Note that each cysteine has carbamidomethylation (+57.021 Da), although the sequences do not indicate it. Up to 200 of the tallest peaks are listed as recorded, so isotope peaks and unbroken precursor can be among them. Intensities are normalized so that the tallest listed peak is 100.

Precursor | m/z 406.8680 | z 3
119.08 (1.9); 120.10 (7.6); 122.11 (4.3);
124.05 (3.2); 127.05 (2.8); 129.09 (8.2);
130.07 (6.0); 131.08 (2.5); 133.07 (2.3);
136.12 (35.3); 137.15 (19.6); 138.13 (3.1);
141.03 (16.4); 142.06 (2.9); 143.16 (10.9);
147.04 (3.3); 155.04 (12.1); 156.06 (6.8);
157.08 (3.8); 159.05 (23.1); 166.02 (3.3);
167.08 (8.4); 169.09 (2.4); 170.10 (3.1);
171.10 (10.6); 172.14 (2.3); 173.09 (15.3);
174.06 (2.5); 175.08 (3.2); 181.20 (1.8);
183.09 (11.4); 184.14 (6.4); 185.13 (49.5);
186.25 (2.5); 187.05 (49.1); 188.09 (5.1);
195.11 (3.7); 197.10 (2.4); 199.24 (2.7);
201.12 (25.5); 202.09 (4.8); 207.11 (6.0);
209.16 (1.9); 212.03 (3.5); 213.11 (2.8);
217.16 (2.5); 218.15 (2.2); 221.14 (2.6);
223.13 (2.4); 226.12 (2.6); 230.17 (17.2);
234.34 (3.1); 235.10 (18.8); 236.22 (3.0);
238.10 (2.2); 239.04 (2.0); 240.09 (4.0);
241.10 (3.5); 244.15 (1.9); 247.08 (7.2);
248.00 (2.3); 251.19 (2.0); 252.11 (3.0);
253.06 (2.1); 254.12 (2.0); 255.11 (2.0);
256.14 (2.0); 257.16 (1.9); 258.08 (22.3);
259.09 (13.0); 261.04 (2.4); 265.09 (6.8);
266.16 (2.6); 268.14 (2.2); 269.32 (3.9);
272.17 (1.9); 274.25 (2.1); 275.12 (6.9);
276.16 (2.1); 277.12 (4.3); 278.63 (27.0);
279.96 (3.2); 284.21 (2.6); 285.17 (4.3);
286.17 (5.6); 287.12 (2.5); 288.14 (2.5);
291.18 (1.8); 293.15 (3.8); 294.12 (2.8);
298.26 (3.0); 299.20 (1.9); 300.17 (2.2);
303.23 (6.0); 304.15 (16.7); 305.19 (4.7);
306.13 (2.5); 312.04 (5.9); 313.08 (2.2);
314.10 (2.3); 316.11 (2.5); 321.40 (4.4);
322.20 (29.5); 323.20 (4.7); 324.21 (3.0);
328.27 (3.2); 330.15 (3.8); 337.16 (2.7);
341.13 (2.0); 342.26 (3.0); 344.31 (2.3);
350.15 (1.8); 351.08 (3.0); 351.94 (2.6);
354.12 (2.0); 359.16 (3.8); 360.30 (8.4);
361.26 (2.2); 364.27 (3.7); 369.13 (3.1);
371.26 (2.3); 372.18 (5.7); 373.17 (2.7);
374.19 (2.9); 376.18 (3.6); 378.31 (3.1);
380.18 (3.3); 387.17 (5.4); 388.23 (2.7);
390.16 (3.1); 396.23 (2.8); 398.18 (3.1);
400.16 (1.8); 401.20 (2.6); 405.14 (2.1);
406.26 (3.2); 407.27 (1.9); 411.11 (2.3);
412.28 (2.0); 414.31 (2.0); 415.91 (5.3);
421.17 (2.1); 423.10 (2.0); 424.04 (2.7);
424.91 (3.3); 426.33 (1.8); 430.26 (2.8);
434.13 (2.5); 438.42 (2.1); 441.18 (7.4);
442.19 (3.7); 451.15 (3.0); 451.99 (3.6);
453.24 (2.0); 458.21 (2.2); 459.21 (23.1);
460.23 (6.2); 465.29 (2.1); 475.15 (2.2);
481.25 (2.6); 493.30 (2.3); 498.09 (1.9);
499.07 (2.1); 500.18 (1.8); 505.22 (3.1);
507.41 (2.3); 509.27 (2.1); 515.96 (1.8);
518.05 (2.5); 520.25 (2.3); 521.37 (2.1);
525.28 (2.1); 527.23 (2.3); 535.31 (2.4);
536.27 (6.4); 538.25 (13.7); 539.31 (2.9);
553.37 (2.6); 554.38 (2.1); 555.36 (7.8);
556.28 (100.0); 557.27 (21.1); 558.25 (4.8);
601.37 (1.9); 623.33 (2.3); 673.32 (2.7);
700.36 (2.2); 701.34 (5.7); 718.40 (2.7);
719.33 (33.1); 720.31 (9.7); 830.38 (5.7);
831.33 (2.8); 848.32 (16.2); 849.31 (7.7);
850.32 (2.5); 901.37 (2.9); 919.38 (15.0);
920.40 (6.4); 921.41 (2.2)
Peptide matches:
1. LGEAEYPHHR(+10) | 99%
Formula: C47[13C]6H77N13[15N]4O16; Monoisotopic mass: 1217.5817 Da; Mass error: +0.4 ppm; Intensity explained: 38%; Bond coverage: 8 of 9; Organism: Homo sapiens; Precursor neutral mass: 1217.582 Da; Residues whose order the peaks leave open: L1-G2
Assigned peaks: 136.12: imm. Y; 143.16: a2; 167.08: y1-H2O; 171.10: b2; 185.13: y1; 230.17: y3^2+; 278.63: y4^2+; 300.17: b3; 304.15: y2-H2O; 322.20: y2; 360.30: y5^2+; 459.21: y3; 538.25: y4-H2O; 539.31: y4-H2O isotope; 556.28: y4; 557.27: y4 isotope; 719.33: y5; 720.31: y5 isotope; 848.32: y6; 849.31: y6 isotope; 919.38: y7; 920.40: y7 isotope

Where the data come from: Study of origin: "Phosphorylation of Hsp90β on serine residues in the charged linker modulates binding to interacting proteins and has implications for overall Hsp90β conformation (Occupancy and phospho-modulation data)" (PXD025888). Sampled organism(s): Homo sapiens. Instrument: Orbitrap Fusion. Fragment tolerance: 0.5 m/z.